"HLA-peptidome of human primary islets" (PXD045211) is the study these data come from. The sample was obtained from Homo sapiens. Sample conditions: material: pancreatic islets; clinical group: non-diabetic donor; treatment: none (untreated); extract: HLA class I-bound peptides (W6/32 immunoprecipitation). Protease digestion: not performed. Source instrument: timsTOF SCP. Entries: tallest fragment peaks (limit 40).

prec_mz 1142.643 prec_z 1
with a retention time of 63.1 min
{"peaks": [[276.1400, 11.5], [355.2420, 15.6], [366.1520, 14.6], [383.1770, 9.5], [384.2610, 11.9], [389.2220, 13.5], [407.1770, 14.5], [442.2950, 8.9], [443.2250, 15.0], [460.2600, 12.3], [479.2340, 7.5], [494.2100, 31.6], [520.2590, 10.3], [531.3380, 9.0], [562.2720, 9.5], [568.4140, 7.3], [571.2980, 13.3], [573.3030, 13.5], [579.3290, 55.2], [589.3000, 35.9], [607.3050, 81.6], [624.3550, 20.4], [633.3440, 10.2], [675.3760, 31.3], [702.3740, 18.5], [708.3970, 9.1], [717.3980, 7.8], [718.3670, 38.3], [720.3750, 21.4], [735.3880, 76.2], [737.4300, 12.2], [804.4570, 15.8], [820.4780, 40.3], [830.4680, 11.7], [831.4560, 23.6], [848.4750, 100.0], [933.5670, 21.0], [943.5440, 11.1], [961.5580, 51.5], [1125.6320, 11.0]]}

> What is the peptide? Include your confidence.
IQFSMKLLY
Probability: 95%
Other contenders: none found

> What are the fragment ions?
389.2220  b3 +IQF
607.3050  b5 +SM
735.3880  b6 +K
848.4750  b7 +L
961.5580  b8 +L
718.3670  b6-NH3
830.4680  b7-H2O
831.4560  b7-NH3
943.5440  b8-H2O
820.4780  a7
933.5670  a8
276.1400  int(QF)
366.1520  int(FSM)
460.2600  int(SMKL)
494.2100  int(QFSM)

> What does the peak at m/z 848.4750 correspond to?
You are looking at b7 at m/z 848.4750, which corresponds to the first 7 residues (IQFSMKL), charge 1+.

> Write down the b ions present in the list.
b3, b5, b6, b7 and b8.

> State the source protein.
Sarcospan (SSPN, Q14714), residues 117 to 125.